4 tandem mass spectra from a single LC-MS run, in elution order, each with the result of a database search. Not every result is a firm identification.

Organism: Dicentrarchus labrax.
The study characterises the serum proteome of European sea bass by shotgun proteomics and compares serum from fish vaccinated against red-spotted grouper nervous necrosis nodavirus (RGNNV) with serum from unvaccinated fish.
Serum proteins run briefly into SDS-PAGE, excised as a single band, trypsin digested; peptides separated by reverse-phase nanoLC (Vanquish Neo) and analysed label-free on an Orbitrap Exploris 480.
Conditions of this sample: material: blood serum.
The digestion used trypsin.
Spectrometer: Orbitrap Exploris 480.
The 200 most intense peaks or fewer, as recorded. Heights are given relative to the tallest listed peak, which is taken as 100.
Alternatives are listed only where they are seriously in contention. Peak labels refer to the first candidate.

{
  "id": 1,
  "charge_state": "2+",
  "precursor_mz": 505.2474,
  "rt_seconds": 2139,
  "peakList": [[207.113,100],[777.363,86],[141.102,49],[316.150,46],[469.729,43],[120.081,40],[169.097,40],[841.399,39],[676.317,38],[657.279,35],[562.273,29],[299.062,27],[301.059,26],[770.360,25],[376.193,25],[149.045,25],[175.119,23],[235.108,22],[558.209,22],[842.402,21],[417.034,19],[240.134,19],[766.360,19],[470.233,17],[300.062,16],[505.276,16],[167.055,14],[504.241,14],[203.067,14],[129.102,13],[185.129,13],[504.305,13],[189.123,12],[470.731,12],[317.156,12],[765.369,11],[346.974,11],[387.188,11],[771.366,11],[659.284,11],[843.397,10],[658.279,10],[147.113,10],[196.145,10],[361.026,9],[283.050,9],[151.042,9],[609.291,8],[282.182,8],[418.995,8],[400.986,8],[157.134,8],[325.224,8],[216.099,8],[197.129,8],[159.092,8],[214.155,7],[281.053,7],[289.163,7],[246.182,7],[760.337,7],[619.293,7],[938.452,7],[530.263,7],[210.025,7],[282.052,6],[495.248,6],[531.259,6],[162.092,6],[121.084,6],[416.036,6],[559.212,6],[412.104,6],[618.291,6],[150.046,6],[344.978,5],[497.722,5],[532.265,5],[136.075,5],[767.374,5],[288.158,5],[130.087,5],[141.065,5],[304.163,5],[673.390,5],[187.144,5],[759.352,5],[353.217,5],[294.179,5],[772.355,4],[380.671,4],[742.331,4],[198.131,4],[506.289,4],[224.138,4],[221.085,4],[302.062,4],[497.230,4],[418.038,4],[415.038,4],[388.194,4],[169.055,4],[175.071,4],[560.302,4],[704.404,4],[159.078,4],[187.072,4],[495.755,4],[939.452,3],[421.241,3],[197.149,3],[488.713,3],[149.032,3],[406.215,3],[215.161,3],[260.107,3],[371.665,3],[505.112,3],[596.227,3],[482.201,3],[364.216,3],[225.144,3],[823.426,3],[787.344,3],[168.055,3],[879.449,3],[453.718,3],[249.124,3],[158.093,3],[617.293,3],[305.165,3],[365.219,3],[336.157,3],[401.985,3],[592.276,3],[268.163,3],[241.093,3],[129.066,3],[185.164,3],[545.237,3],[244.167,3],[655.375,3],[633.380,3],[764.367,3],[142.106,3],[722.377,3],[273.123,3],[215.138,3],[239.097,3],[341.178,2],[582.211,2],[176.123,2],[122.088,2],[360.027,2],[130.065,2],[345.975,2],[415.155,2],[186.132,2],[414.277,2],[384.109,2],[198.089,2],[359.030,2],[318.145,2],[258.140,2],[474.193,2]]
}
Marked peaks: no assignments
Match: unknown

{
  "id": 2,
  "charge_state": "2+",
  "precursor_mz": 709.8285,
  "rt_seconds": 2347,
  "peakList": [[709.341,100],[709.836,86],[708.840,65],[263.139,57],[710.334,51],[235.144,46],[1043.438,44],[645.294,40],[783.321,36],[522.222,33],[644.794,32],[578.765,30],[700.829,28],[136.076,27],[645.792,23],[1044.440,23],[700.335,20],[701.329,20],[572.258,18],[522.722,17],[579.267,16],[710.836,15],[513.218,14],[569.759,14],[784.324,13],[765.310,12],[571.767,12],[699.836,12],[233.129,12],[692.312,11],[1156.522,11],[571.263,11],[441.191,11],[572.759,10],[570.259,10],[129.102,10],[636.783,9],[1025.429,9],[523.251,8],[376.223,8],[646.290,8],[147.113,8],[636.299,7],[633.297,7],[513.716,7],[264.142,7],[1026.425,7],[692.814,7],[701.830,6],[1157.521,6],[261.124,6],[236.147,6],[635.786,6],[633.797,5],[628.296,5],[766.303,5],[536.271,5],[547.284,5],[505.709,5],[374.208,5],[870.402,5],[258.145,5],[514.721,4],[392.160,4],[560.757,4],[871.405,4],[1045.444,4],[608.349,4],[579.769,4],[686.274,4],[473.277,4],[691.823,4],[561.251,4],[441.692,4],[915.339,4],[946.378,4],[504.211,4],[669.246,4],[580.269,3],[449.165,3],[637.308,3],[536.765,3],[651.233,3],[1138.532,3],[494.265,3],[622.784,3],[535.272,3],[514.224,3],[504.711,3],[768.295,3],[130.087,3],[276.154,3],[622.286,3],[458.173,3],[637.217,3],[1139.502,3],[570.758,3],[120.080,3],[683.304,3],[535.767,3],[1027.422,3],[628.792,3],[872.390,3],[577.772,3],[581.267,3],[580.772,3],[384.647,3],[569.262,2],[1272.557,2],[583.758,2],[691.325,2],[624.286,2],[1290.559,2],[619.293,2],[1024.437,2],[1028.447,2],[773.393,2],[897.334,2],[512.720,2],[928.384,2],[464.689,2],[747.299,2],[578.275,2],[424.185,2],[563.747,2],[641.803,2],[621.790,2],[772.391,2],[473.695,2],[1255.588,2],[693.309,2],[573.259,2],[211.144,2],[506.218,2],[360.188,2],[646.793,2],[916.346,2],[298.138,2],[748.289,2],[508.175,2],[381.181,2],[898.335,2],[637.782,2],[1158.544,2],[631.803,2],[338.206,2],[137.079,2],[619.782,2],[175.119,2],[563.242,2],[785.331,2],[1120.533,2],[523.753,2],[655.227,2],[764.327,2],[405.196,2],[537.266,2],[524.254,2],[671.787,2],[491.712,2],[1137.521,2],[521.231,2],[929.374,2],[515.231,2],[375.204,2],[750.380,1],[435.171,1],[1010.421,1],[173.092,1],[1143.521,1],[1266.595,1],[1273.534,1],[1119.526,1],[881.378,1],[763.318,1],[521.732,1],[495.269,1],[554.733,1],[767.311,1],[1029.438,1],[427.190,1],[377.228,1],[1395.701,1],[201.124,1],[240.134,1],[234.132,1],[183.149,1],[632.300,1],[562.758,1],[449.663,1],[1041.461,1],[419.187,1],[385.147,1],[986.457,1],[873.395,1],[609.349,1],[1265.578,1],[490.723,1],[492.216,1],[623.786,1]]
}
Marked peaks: 147.11 y1 +K | 276.15 y2 +E | 547.28 y4 +RD | 686.27 y5 +D[+23.9581] | 783.32 y6 +P | 392.16 y6++ | 946.38 y7 +Y | 473.70 y7++ | 1043.44 y8 +P | 522.22 y8++ | 1156.52 y9 +L | 578.77 y9++ | 1255.59 y10 +V | 628.30 y10++ | 263.14 b2 +YV | 376.22 b3 +L | 473.28 b4 +P | 572.26 b9++ | 1272.56 b10 +E | 636.78 b10++ | 129.10 y1-H2O | 130.09 y1-NH3 | 258.15 y2-H2O | 669.25 y5-NH3 | 765.31 y6-H2O | 766.30 y6-NH3 | 928.38 y7-H2O | 464.69 y7-H2O++ | 1025.43 y8-H2O | 513.22 y8-H2O++ | 1139.50 y9-NH3 | 569.76 y9-H2O++ | 619.29 y10-H2O++ | 619.78 y10-NH3++ | 563.75 b9-NH3++ | 235.14 a2 | 700.83 prec-H2O++ | 183.15 int. LP-CO | 211.14 int. LP | 233.13 int. PY-CO | 261.12 int. PY | 374.21 int. LPY | 508.18 int. PD[+23.9581]RD | 637.22 int. PD[+23.9581]RDE | 768.30 int. PYPD[+23.9581]RD | 136.08 immonium Y | 137.08 immonium Y 13C | 234.13 int. PY-CO 13C | 236.15 a2 13C | 264.14 b2 13C | 377.23 b3 13C | 513.72 y8-H2O++ 13C | 522.72 y8++ 13C | 570.26 y9-H2O++ 13C | 570.76 y9-H2O++ 13C2 | 572.76 b9++ 13C | 573.26 b9++ 13C2 | 579.27 y9++ 13C | 579.77 y9++ 13C2 | 580.27 y9++ 13C3 | 628.79 y10++ 13C | 701.33 prec-H2O++ 13C | 701.83 prec-H2O++ 13C2 | 767.31 y6-NH3 13C | 784.32 y6 13C | 785.33 y6 13C2 | 1026.43 y8-H2O 13C | 1027.42 y8-H2O 13C2 | 1044.44 y8 13C | 1045.44 y8 13C2 | 1157.52 y9 13C
Match: YVLPYPDRDEK and an aluminium ion in place of three protons (+23.958 Da), position not fixed by the fragments
Certainty: highly likely, 90%

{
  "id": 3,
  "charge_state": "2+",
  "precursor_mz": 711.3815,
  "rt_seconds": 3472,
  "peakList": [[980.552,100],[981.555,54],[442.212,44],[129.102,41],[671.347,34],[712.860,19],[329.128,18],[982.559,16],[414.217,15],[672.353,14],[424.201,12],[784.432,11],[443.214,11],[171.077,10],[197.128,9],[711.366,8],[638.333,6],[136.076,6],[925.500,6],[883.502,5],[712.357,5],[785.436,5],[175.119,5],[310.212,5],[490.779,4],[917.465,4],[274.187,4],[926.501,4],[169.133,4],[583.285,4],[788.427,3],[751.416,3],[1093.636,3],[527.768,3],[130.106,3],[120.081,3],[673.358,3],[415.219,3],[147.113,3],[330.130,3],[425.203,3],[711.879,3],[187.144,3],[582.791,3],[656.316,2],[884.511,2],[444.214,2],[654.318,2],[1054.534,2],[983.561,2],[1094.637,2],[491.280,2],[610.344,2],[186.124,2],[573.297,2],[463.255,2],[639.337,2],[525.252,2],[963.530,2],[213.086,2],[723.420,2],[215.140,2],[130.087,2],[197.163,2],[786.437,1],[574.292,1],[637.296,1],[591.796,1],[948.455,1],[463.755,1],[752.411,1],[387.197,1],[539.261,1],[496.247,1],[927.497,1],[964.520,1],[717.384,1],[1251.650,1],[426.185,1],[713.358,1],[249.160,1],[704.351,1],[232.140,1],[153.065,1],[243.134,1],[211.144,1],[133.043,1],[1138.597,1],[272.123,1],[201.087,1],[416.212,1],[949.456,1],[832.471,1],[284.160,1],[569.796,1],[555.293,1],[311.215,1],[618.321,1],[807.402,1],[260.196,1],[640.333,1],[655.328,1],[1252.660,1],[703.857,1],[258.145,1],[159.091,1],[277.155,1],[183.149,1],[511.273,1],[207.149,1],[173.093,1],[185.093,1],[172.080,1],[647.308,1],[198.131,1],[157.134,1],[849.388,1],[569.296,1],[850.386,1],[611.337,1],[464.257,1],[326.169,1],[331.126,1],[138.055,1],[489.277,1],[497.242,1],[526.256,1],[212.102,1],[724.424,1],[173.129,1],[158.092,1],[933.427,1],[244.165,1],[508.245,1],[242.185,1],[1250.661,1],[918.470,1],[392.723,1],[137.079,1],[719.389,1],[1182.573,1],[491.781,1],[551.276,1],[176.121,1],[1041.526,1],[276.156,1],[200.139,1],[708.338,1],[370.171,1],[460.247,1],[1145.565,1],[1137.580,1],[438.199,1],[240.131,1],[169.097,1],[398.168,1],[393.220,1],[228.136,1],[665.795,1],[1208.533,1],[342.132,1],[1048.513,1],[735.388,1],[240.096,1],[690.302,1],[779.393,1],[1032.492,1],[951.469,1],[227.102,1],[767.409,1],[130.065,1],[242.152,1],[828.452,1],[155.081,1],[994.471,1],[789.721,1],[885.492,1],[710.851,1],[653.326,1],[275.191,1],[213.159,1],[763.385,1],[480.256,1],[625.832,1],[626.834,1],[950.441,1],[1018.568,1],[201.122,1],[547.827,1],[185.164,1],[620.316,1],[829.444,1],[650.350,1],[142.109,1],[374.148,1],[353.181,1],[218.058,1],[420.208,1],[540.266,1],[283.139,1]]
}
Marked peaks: 175.12 y1 +R | 274.19 y2 +V | 460.25 y4 +GE | 574.29 y5 +N | 671.35 y6 +P | 784.43 y7 +I | 392.72 y7++ | 883.50 y8 +V | 980.55 y9 +P | 490.78 y9++ | 1093.64 y10 +I | 329.13 b3 +C[+39.9949]GK | 442.21 b4 +I | 539.26 b5 +P | 638.33 b6 +V | 751.42 b7 +I | 158.09 y1-NH3 | 654.32 y6-NH3 | 767.41 y7-NH3 | 963.53 y9-NH3 | 424.20 b4-H2O | 620.32 b6-H2O | 414.22 a4 | 511.27 a5 | 723.42 a7 | 169.13 int. PV-CO | 183.15 int. IP-CO | 185.16 int. VI-CO | 186.12 int. GK | 197.13 int. PV | 211.14 int. IP | 212.10 int. PN | 213.16 int. VI | 242.19 int. KI | 310.21 int. IPV | 398.17 int. PNGE | 176.12 y1 13C | 198.13 int. PV 13C | 275.19 y2 13C | 311.22 int. IPV 13C | 330.13 b3 13C | 415.22 a4 13C | 425.20 b4-H2O 13C | 443.21 b4 13C | 444.21 b4 13C2 | 491.28 y9++ 13C | 491.78 y9++ 13C2 | 540.27 b5 13C | 639.34 b6 13C | 672.35 y6 13C | 673.36 y6 13C2 | 724.42 a7 13C | 785.44 y7 13C | 786.44 y7 13C2 | 884.51 y8 13C | 981.56 y9 13C | 982.56 y9 13C2 | 983.56 y9 13C3 | 1094.64 y10 13C
Match: C[+39.9949]GKIPVIPNGEVR
Certainty: more likely than not, 70%

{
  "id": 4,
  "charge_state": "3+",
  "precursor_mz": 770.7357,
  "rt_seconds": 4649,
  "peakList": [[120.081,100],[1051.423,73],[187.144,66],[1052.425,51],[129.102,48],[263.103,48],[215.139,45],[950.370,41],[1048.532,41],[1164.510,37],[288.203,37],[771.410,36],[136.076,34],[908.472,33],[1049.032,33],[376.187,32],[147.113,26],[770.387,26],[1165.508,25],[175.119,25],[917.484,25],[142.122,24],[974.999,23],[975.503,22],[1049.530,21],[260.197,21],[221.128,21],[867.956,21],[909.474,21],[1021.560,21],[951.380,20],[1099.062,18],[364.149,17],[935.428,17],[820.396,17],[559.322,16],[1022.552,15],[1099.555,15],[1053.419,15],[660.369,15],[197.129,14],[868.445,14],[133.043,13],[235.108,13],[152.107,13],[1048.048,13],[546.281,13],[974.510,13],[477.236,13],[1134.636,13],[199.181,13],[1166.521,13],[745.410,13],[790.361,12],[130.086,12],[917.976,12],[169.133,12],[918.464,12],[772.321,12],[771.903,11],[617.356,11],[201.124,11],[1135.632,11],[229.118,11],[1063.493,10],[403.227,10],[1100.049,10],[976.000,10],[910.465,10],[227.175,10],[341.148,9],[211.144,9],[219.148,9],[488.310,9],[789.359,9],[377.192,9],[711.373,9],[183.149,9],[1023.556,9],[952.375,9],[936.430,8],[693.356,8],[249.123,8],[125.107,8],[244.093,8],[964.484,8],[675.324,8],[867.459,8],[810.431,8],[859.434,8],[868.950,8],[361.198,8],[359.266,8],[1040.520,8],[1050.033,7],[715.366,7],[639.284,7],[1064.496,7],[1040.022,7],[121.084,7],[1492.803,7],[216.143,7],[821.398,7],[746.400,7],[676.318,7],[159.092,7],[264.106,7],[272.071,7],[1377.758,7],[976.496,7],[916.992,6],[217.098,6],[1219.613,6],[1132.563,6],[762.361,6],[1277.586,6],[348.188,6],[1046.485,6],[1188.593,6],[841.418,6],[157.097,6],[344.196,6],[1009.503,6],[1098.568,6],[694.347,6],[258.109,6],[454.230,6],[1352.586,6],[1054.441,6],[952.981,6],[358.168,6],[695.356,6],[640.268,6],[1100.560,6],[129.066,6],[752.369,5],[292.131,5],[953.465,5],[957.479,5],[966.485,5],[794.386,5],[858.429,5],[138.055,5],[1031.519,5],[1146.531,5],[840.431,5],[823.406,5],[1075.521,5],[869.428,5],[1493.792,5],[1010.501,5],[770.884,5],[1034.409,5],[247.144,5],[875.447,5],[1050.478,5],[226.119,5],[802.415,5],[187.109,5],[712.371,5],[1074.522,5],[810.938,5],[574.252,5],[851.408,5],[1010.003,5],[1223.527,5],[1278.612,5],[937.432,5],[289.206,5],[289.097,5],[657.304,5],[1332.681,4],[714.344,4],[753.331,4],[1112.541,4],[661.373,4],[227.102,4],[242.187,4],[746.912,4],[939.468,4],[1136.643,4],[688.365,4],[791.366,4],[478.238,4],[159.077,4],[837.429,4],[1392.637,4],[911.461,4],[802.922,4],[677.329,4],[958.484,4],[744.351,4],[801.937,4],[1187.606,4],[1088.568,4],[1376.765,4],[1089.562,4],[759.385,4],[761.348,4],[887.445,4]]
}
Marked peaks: 147.11 y1 +K | 260.20 y2 +L | 359.27 y3 +V | 488.31 y4 +E | 617.36 y5 +E | 745.41 y6 +Q | 908.47 y7 +Y | 1021.56 y8 +L | 1134.64 y9 +L | 1376.77 y11 +NK | 746.40 y12++ +D | 810.43 y13++ +Q | 867.96 y14++ +N[+0.9840] | 917.48 y15++ +V | 975.00 y16++ +D | 1048.53 y17++ +F | 1099.06 y18++ +T | 215.14 b2 +LT | 477.24 b4 +FD | 129.10 y1-H2O | 130.09 y1-NH3 | 242.19 y2-H2O | 859.43 y14-NH3++ | 966.49 y16-NH3++ | 1040.02 y17-NH3++ | 197.13 b2-H2O | 344.20 b3-H2O | 693.36 b12-NH3++ | 187.14 a2 | 364.15 int. TFD | 120.08 immonium F | 136.08 immonium Y | 121.08 immonium F 13C | 216.14 b2 13C | 478.24 b4 13C | 810.94 y13++ 13C | 909.47 y7 13C | 975.50 y16++ 13C | 976.00 y16++ 13C2 | 976.50 y16++ 13C3 | 1040.52 y17-NH3++ 13C | 1049.03 y17++ 13C | 1049.53 y17++ 13C2 | 1050.03 y17++ 13C3 | 1099.56 y18++ 13C | 1100.05 y18++ 13C2 | 1100.56 y18++ 13C3 | 1135.63 y9 13C | 1136.64 y9 13C2 | 1377.76 y11 13C
Match: LTFDVN[+0.9840]QDNKLLYQEEVLK
Certainty: about even, 50%
Not ruled out: LTFDVNQDN[+0.9840]KLLYQEEVLK [about even, 40%]; LTFDVNQ[+0.9840]DNKLLYQEEVLK [less likely, 5%]